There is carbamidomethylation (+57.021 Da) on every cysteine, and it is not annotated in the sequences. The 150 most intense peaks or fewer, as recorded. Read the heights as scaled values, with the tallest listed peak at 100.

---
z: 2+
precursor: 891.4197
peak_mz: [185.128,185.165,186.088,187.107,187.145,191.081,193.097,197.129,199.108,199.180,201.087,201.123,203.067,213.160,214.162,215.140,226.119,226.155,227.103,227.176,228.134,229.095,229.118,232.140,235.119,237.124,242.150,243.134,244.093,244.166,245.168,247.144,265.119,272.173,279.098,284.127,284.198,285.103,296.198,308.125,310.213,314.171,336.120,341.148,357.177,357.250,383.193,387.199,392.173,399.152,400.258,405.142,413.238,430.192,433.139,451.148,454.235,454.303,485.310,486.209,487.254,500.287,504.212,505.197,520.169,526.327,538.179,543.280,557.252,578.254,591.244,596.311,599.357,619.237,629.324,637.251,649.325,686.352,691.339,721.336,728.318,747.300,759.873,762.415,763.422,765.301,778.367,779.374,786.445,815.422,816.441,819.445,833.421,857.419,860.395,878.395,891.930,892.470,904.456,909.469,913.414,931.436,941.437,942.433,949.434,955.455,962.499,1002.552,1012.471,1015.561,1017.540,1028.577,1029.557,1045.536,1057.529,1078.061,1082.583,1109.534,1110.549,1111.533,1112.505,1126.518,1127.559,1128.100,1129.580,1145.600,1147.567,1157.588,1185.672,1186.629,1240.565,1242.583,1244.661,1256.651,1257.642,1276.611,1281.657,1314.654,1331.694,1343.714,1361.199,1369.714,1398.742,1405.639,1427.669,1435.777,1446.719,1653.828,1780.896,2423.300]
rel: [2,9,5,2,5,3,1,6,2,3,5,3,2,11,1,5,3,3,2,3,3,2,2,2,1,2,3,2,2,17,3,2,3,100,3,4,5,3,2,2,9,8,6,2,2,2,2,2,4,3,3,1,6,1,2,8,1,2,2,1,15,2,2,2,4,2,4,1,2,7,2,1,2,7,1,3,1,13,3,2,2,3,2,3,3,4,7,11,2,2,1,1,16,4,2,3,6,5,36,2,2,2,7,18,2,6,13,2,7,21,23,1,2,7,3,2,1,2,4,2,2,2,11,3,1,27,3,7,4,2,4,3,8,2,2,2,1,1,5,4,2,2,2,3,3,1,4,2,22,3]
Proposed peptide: DGYDSVQIAFGEIDPR
P(correct): 99%
Elemental formula: C78H116N20O28
Theoretical neutral mass: 1780.8268 Da
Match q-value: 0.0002
Species: Streptomyces rimosus
Precursor neutral mass: 1780.825 Da
Annotated peaks:
185.128	internal IA
187.107	internal SV
201.123	internal ID-CO
203.067	internal DS
215.140	internal EI-CO
228.134	internal VQ
229.118	internal ID
242.150	internal QI
243.134	internal EI
272.173	y2
279.098	internal YD
308.125	a3
336.120	b3
387.199	y3
430.192	internal DSVQ
433.139	b4-H2O
451.148	b4
500.287	y4
520.169	b5-H2O
538.179	b5
619.237	b6-H2O
629.324	y5
637.251	b6
686.352	y6
747.300	b7-H2O
765.301	b7
815.422	y7-H2O
833.421	y7
860.395	b8-H2O
878.395	b8
904.456	y8
931.436	b9-H2O
949.434	b9
1017.540	y9
1145.600	y10
1244.661	y11
1314.654	y12-NH3
1331.694	y12
1446.719	y13

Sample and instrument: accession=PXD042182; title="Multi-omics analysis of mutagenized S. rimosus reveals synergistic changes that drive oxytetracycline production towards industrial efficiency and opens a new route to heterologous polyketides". The biological material was derived from Streptomyces rimosus subsp. rimosus. Sample details: material: cells. The proteins had been digested by trypsin. Instrument for these spectra: Q Exactive HF. Fragments with a clear isotope pattern were recalculated as singly charged ions.